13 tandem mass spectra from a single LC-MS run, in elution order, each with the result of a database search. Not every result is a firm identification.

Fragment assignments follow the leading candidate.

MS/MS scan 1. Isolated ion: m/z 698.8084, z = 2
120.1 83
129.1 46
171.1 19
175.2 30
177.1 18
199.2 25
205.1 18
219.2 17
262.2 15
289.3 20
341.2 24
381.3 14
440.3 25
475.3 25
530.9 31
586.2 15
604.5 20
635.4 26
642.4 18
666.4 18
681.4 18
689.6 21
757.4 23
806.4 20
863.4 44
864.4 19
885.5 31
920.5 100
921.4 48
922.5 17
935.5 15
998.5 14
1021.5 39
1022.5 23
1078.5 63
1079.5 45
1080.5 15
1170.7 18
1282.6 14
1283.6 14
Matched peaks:
- 175.2: y1
- 289.3: y2
- 475.3: y4
- 635.4: y5
- 806.4: y7
- 863.4: y8
- 920.5: y9
- 1021.5: y10
- 1078.5: y11
- 1282.6: y13
- 171.1: b2
- 530.9: y11-18(2+)
- 604.5: y12-18(2+)
- 689.6: precursor-18(2+)
- 120.1: imm F
- 864.4: y8 isotope
- 1022.5: y10 isotope
- 1079.5: y11 isotope
Top hit: IGFGTGGGNC[Carbamidomethyl]GENR with an M+1 precursor
P(correct): 0.99

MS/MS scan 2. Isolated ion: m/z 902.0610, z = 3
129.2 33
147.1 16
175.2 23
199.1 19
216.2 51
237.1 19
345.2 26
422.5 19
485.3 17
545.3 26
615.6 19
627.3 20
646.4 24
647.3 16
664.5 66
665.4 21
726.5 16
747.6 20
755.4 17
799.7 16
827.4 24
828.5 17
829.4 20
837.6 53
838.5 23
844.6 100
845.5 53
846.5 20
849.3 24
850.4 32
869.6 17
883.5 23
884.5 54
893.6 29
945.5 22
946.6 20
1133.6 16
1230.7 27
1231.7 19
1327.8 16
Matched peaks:
- 147.1: y1
- 646.4: y6
- 747.6: y7
- 844.6: y8
- 945.5: y9
- 1133.6: y11
- 1230.7: y12
- 1327.8: y13
- 664.5: y13(2+)
- 216.2: b2
- 345.2: b3
- 129.2: y1-18
- 827.4: y8-17
- 845.5: y8 isotope
- 1231.7: y12 isotope
Top hit: SQEWTETHESC[Carbamidomethyl]PPSTTPTGEQNAK with an M+2 precursor
P(correct): 0.90

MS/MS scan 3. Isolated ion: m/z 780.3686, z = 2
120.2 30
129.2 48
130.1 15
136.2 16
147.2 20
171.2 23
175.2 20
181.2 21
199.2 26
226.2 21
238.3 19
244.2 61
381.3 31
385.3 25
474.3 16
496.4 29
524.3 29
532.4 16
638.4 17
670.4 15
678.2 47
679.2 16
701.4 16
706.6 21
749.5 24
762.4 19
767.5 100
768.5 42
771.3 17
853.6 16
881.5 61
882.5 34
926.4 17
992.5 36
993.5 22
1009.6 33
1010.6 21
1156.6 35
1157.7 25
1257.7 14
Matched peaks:
- 147.2: y1
- 244.2: y2
- 381.3: y3
- 496.4: y4
- 670.4: y6
- 767.5: y7
- 881.5: y8
- 1009.6: y9
- 1156.6: y10
- 1257.7: y11
- 678.2: y12(2+)
- 706.6: y13(2+)
- 129.2: y1-18
- 226.2: y2-18
- 749.5: y7-18
- 992.5: y9-17
- 385.3: b4-18
- 532.4: b5-18
- 768.5: y7 isotope
- 882.5: y8 isotope
- 993.5: y9-17 isotope
- 1010.6: y9 isotope
- 1157.7: y10 isotope
Top hit: FGPTFQNPSSDHPK with an M+1 precursor
P(correct): 0.99

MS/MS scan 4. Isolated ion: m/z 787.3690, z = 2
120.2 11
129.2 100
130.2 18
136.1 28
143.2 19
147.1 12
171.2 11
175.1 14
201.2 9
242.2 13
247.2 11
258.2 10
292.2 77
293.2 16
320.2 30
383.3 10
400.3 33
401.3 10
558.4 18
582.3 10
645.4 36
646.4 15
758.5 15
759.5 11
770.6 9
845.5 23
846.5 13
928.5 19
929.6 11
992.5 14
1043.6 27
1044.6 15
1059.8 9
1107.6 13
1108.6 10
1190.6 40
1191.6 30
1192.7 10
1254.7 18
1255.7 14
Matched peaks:
- 175.1: y1
- 400.3: y4
- 558.4: y6
- 645.4: y7
- 758.5: y8
- 845.5: y9
- 992.5: y10
- 1107.6: y11
- 1254.7: y12
- 320.2: b2
- 582.3: b4
- 383.3: y4-17
- 129.2: a1
- 292.2: a2
- 120.2: imm F
- 136.1: imm Y
- 401.3: y4 isotope
- 646.4: y7 isotope
- 846.5: y9 isotope
- 1108.6: y11 isotope
- 1255.7: y12 isotope
Top hit: [Carbamidomethyl]-VYFDM[Oxidation]SLSGTPAGR
P(correct): 0.60
Other possibilities: none of these (confidence 0.40)

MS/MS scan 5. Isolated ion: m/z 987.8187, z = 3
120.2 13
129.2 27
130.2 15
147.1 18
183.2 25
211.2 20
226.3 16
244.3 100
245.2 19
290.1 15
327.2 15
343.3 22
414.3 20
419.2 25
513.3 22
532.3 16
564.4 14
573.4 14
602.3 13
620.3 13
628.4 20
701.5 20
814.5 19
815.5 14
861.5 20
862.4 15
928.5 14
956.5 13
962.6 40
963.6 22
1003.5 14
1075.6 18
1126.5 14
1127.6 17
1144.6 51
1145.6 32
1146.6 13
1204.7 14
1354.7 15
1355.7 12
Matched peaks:
- 147.1: y1
- 244.3: y2
- 343.3: y3
- 701.5: y7
- 861.5: y8
- 962.6: y9
- 1075.6: y10
- 1204.7: y11
- 513.3: b5
- 628.4: b6
- 928.5: b8
- 1144.6: b10
- 1354.7: b12
- 129.2: y1-18
- 226.3: y2-18
- 1126.5: b10-18
- 1127.6: b10-17
- 414.3: y4 or b4
- 814.5: b7 or b14(2+)
- 963.6: y9 isotope
- 1145.6: b10 isotope
- 1355.7: b12 isotope
Top hit: SPTKVDWNTDPIIC[Carbamidomethyl]EEITC[Carbamidomethyl]SSLAVPK with an M+1 precursor
P(correct): 0.99

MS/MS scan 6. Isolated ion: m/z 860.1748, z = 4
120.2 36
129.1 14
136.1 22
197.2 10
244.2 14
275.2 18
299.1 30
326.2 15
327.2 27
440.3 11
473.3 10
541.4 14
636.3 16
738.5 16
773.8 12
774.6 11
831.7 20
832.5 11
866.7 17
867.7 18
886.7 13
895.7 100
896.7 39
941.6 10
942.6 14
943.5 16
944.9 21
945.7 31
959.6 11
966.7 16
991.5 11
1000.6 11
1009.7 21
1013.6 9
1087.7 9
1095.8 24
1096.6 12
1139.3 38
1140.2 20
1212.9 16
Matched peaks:
- 275.2: y2
- 959.6: y9
- 1087.7: y10
- 738.5: y14(2+)
- 831.7: y16(2+)
- 895.7: y18(2+)
- 944.9: y19(2+)
- 1009.7: y20(2+)
- 1095.8: y22(2+)
- 1139.3: y23(2+)
- 1212.9: y24(2+)
- 327.2: b2
- 440.3: b3
- 541.4: b4
- 1013.6: b8
- 129.1: y1-18
- 941.6: y9-18
- 942.6: y9-17
- 886.7: y18-18(2+)
- 299.1: a2
- 866.7: b7 or y17(2+)
- 120.2: imm F
- 136.1: imm Y
Top hit: YYLTPVEFFSGDEVGADAADTTKNTAGILDKK with an M+1 precursor
P(correct): 0.99

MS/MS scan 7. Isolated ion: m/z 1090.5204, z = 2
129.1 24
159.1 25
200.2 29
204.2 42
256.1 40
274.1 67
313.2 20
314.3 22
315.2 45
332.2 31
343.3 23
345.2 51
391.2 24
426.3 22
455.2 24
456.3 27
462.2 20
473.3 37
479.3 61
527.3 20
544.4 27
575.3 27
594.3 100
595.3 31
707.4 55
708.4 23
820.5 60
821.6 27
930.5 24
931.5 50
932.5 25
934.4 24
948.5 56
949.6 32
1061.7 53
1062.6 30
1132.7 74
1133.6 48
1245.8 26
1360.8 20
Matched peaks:
- 204.2: y2
- 332.2: y3
- 479.3: y4
- 594.3: y5
- 707.4: y6
- 820.5: y7
- 948.5: y8
- 1061.7: y9
- 1132.7: y10
- 1245.8: y11
- 1360.8: y12
- 159.1: b2
- 274.1: b3
- 345.2: b4
- 473.3: b5
- 544.4: b6
- 934.4: b9
- 129.1: y1-18
- 314.3: y3-18
- 315.2: y3-17
- 462.2: y4-17
- 930.5: y8-18
- 931.5: y8-17
- 256.1: b3-18
- 455.2: b5-18
- 456.3: b5-17
- 527.3: b6-17
- 595.3: y5 isotope
- 708.4: y6 isotope
- 821.6: y7 isotope
- 932.5: y8-17 isotope
- 949.6: y8 isotope
- 1062.6: y9 isotope
- 1133.6: y10 isotope
Top hit: ASDAQAC[Carbamidomethyl]DDIAIQLIDFQGK with an M+1 precursor
P(correct): 0.99

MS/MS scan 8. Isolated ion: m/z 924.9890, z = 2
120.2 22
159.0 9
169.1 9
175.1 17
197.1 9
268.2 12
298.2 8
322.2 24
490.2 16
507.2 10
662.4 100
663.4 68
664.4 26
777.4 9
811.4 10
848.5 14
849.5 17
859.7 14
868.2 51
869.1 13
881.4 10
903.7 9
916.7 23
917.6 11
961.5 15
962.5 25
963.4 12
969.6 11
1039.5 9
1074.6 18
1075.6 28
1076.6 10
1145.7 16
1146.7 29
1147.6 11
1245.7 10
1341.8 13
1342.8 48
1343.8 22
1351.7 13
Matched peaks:
- 175.1: y1
- 662.4: y5
- 777.4: y6
- 848.5: y7
- 961.5: y8
- 1074.6: y9
- 1145.7: y10
- 1341.8: y12
- 159.0: b2
- 507.2: b5
- 490.2: b5-17
- 120.2: imm F
Top hit: TGSFNPVALLADPQYVR with an M+1 precursor
P(correct): 0.99

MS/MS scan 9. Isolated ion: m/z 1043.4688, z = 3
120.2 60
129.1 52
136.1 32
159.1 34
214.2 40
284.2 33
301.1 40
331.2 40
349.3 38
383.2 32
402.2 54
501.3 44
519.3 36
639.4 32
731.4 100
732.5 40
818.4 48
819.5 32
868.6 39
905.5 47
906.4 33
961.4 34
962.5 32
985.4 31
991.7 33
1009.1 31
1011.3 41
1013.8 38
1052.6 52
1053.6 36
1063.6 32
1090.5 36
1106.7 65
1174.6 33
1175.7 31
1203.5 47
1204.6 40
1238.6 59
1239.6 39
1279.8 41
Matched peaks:
- 349.3: y3
- 519.3: y5
- 731.4: y7
- 818.4: y8
- 905.5: y9
- 1052.6: y10
- 1238.6: y12
- 331.2: b3
- 402.2: b4
- 501.3: b5
- 961.4: b9
- 1090.5: b10
- 1203.5: b11
- 129.1: y1-18
- 120.2: imm F
- 732.5: y7 isotope
- 819.5: y8 isotope
- 906.4: y9 isotope
- 1053.6: y10 isotope
- 1204.6: b11 isotope
- 1239.6: y12 isotope
Top hit: TDNAVDDDDELFQVVNVSVM[Oxidation]SSPDAVDSK with an M+1 precursor
P(correct): 0.90

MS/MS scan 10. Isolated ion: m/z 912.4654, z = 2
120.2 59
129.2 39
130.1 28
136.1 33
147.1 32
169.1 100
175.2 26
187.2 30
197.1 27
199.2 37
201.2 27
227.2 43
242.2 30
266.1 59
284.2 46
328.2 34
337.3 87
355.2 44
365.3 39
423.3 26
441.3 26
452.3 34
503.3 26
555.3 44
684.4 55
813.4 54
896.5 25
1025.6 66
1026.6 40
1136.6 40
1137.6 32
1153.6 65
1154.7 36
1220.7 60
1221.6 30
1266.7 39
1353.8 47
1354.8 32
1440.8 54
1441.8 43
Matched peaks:
- 147.1: y1
- 441.3: y3
- 555.3: y4
- 684.4: y5
- 813.4: y6
- 1025.6: y8
- 1153.6: y9
- 1266.7: y10
- 1353.8: y11
- 1440.8: y12
- 187.2: b2
- 284.2: b3
- 129.2: y1-18
- 423.3: y3-18
- 169.1: b2-18
- 266.1: b3-18
- 365.3: b4-18
- 452.3: b5-18
- 355.2: a4
- 120.2: imm F
- 1026.6: y8 isotope
- 1154.7: y9 isotope
- 1354.8: y11 isotope
- 1441.8: y12 isotope
Top hit: EGPVSSLQIVEENFFK with an M+1 precursor
P(correct): 0.99

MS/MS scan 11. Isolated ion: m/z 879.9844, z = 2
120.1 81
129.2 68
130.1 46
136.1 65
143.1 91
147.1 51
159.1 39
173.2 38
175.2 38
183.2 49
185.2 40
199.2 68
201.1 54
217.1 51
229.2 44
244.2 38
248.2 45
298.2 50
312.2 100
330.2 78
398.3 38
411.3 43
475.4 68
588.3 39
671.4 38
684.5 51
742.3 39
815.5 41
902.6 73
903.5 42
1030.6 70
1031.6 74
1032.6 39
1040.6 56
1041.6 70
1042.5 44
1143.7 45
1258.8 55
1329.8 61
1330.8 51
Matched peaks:
- 147.1: y1
- 248.2: y2
- 475.4: y4
- 588.3: y5
- 815.5: y7
- 902.6: y8
- 1030.6: y9
- 1143.7: y10
- 1258.8: y11
- 1329.8: y12
- 217.1: b2
- 330.2: b3
- 129.2: y1-18
- 199.2: b2-18
- 312.2: b3-18
- 411.3: b4-18
- 903.5: y8 isotope
- 1330.8: y12 isotope
Top hit: ESIVADLQSQVINLTK with an M+1 precursor
P(correct): 0.99

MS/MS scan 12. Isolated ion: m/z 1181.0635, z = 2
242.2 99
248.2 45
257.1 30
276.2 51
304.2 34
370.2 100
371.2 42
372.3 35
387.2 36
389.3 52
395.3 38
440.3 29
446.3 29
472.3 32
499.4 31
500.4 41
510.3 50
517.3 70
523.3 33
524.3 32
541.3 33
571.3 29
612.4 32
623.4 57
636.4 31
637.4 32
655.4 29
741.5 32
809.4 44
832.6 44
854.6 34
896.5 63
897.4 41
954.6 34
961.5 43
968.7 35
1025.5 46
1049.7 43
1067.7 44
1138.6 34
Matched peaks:
- 248.2: y2
- 395.3: y3
- 510.3: y4
- 623.4: y5
- 809.4: y6
- 896.5: y7
- 1025.5: y8
- 1138.6: y9
- 242.2: b2
- 370.2: b3
- 517.3: b4
- 499.4: b4-18
- 612.4: b5-18
- 897.4: y7 isotope
Top hit: LQQFIAEYNDIESWLDM[Oxidation]TK with an M+1 precursor
P(correct): 0.99

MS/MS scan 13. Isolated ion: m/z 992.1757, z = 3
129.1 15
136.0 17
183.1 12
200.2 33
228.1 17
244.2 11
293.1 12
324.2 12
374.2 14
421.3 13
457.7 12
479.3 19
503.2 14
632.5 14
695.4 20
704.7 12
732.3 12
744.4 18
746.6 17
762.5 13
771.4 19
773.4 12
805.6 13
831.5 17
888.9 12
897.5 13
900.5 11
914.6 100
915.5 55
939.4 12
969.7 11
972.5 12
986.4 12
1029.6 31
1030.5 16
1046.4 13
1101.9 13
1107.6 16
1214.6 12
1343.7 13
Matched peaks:
- 746.6: y7
- 914.6: y9
- 457.7: y9(2+)
- 1029.6: y10
- 1214.6: y12
- 1343.7: y13
- 1107.6: y21(2+)
- 228.1: b2
- 897.5: y9-17
- 374.2: b3-17
- 744.4: b6-17
- 972.5: b8-17
- 200.2: a2
- 503.2: b4-17 or y4
- 136.0: imm Y
- 915.5: y9 isotope
Top hit: QVYEQIVESVDKLVENADPATAASLQR with an M+1 precursor
P(correct): 0.85
Other possibilities: none of these (confidence 0.15)

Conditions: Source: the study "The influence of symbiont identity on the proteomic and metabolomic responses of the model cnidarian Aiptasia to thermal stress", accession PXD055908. Origin (species): Exaiptasia diaphana. Experimental condition: material: host tissue fraction (symbionts removed). The digestion used trypsin. Instrument: Orbitrap Fusion Lumos (fragmentation by HCD). Low-resolution MS/MS; allow 0.5 m/z on fragment masses.